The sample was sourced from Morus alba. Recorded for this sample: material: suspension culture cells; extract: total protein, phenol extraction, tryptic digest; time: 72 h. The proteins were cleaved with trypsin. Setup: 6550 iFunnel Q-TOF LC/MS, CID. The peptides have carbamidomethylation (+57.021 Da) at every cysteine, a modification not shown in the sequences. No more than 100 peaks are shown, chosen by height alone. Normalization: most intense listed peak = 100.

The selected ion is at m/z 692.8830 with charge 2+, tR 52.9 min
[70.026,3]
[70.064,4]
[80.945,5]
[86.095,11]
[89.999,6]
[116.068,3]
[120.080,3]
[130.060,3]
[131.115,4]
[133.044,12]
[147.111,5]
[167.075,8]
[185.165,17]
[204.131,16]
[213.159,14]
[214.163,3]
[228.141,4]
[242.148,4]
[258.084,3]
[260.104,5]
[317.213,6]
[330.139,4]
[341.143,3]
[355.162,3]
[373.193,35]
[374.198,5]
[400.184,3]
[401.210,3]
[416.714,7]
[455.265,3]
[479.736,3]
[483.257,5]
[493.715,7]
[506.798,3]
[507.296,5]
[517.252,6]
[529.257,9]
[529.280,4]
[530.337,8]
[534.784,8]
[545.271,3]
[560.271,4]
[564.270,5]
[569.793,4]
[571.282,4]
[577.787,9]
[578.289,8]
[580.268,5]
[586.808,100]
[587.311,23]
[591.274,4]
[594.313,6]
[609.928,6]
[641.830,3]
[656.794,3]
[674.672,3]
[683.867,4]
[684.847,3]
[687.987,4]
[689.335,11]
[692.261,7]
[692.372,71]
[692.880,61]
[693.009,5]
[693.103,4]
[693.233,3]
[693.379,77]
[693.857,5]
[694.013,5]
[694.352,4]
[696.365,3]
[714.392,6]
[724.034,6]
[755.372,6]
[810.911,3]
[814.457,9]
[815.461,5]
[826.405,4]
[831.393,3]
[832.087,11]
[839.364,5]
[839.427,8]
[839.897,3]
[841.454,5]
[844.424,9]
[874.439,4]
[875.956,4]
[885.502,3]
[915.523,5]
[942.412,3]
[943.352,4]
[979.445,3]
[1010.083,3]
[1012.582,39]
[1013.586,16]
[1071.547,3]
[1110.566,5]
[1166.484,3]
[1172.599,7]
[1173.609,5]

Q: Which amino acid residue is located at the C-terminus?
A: Lysine (K).

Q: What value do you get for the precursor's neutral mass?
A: 1383.751 Da [(m/z − 1.00728) × 2].

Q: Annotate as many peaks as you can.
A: 147.111 is y(1) +K; 204.131 is y(2) +G; 317.213 is y(3) +I; 530.337 is y(6) +GGV; 915.523 is y(10); 1012.582 is y(11) +P; 506.798 is y(11)++; 1172.599 is y(12) +C; 586.808 is y(12)++; 213.159 is b(2) +LV; 373.193 is b(3) +C; 571.282 is b(5) +PT; 185.165 is a(2); 683.867 is precursor-H2O++; 692.880 is precursor++; 260.104 is internal-VC; 483.257 is internal-PTGNI; 70.064 is imm P; 86.095 is imm L/I; 133.044 is imm C(cam); 214.163 is b(2) iso1; 374.198 is b(3) iso1; 587.311 is y(12)++ iso1; 1013.586 is y(11) iso1; 1173.609 is y(12) iso1

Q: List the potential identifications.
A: LVCPTGNIGGVIGK
Reliability: 0.99